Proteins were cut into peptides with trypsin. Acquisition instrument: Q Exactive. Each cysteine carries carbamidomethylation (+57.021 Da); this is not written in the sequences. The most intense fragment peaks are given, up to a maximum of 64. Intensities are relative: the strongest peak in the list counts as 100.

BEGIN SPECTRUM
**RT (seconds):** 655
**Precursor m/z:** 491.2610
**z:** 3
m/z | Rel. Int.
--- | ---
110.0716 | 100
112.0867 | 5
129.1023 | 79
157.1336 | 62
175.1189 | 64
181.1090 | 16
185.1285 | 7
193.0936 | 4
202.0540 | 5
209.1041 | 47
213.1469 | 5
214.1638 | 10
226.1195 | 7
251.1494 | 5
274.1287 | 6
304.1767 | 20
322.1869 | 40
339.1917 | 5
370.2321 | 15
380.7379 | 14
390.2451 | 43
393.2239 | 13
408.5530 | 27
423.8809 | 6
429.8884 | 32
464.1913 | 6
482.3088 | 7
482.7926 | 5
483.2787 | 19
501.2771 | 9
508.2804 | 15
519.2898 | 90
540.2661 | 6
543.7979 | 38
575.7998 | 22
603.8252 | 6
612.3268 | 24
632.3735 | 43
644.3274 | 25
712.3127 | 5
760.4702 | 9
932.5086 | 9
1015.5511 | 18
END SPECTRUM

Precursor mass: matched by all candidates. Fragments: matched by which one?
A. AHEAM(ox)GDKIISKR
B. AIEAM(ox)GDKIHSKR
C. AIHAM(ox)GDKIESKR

AIHAM(ox)GDKIESKR, listed as C. The number of matched b and y ions is 3 for A, 4 for B and 14 for C.

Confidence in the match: secure
Labelled peaks:
110.07 Imm-H
519.29 y4
175.12 y1
157.13 a2
209.10 HA internal
390.25 y3
632.37 y5
322.19 b3
543.80 y10-CH4SO++
429.89 y11+++
644.33 y11++
612.33 y11-CH4SO++
575.80 y10++
304.18 b3-H2O
1015.55 y9-CH4SO
181.11 HA-CO internal
380.74 y6++
393.22 b4
760.47 y6
932.51 y8
501.28 y4-H2O
185.13 b2
540.27 b5
251.15 IH internal
712.31 b7
112.09 Imm-R-NH3